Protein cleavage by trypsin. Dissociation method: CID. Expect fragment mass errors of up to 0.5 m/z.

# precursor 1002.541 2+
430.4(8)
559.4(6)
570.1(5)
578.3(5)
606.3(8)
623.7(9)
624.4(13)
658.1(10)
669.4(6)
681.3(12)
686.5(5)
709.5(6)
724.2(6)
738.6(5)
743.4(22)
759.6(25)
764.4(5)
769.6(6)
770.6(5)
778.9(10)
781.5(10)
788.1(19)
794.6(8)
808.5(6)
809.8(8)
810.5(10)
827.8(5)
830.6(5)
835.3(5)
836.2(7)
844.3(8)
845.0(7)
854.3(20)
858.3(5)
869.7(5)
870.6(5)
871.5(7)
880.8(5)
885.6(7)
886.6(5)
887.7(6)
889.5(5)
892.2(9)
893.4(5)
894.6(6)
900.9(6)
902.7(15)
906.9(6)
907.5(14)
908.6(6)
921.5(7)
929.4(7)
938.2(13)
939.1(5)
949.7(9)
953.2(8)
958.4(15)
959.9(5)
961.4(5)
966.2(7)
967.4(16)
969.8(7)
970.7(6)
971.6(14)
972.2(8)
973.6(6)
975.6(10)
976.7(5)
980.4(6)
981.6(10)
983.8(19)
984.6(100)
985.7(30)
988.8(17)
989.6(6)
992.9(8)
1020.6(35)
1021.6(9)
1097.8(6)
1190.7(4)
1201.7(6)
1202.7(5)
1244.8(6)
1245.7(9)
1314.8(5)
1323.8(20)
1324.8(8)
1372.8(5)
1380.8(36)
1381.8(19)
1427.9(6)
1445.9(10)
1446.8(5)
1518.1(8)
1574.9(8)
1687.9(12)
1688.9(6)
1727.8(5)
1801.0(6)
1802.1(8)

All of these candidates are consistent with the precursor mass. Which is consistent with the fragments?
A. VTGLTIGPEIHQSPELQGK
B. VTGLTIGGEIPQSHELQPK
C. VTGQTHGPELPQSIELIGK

C, that is, VTGQTHGPELPQSIELIGK.

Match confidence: firm
Fragment matches: {"y4": 430.4, "y5 +E": 559.4, "y8 +QSI": 887.7, "y9 +P": 984.6, "y10 +L": 1097.8, "y12 +PE": 1323.8, "y13 +G": 1380.8, "y14 +H": 1518.1, "y17^2 +GQT": 902.7, "y18^2 +T": 953.2, "b6": 624.4, "b7 +G": 681.3, "b9 +PE": 907.5, "b10 +L": 1020.6, "b12 +PQ": 1245.7, "b14 +SI": 1445.9, "b15 +E": 1574.9, "b15^2": 788.1, "b16 +L": 1687.9, "b17 +I": 1801.0, "b6-H2O": 606.3, "b9-H2O": 889.5, "b13-H2O": 1314.8, "b14-H2O": 1427.9, "y7 or y14^2": 759.6, "b9 iso1": 908.6, "y9 iso1": 985.7, "b10 iso1": 1021.6, "y12 iso1": 1324.8, "y13 iso1": 1381.8, "b14 iso1": 1446.8, "b16 iso1": 1688.9, "b17 iso1": 1802.1}